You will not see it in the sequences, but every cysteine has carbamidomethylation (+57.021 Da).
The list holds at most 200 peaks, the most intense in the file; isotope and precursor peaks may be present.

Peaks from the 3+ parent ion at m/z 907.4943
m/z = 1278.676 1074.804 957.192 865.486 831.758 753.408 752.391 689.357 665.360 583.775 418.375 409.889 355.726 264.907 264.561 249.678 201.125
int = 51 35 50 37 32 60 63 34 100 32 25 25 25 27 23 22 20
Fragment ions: 665.360: y5; 752.391: y6; 1278.676: y11; 865.486: y7
Call: GIQDLERLYQLLGDLQISQNLYK 0.60
Neutral mass: 2719.461 Da

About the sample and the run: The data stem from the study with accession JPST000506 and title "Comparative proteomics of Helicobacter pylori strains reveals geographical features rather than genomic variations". enzyme=trypsin.